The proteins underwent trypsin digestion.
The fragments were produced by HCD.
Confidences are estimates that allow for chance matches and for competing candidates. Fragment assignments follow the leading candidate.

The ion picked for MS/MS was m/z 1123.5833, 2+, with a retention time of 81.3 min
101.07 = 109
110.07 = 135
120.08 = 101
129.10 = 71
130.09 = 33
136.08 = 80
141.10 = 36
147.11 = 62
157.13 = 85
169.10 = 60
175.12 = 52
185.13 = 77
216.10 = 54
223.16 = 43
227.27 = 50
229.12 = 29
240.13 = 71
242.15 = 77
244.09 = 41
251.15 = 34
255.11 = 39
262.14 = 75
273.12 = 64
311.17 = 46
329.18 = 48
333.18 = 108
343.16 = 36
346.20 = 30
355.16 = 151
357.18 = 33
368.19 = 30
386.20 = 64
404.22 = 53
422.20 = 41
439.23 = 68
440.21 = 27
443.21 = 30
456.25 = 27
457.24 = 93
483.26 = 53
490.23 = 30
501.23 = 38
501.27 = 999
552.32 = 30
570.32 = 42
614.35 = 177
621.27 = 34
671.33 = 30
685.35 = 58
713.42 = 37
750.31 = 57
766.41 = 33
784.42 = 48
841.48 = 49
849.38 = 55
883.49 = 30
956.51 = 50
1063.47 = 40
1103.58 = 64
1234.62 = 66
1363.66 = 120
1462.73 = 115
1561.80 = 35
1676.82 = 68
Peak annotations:
y1 147.11
y2 262.14
y3 333.18
y4 404.22
y5 501.27
y6 614.35
y7 713.42
y8 841.48
y9 956.51
y10 1103.58
y11 1234.62
y12 1363.66
y13 1462.73
y14 1561.80
y15 1676.82
b2 185.13
b3 242.15
b4 329.18
b5 457.24
b6 570.32
b7 685.35
b8 784.42
b9 883.49
y1-H2O 129.10
y1-NH3 130.09
y4-H2O 386.20
y5-H2O 483.26
b4-H2O 311.17
b5-H2O 439.23
b5-NH3 440.21
b6-H2O 552.32
b8-H2O 766.41
a2 157.13
int PA-CO 141.10
int PA 169.10
int SQ 216.10
int ID 229.12
int PAA 240.13
int DQ 244.09
int GSQ-H2O 255.11
int GSQ 273.12
int DQV 343.16
int PAAD 355.16
int QID 357.18
int DVVE 443.21
int QIDV 456.25
int FDQV 490.23
immonium Q 101.07
immonium F 120.08
Putative peptide: ALGSQIDVVEMFDQVIPAADK
Certainty: probable
Alternatives: none found
Calculated mass: 2245.1300 Da | Error: +9.8 ppm | Intensity explained: 84% | Cleavages seen: 19 of 20 | Peptide ends: one end was not made by the enzyme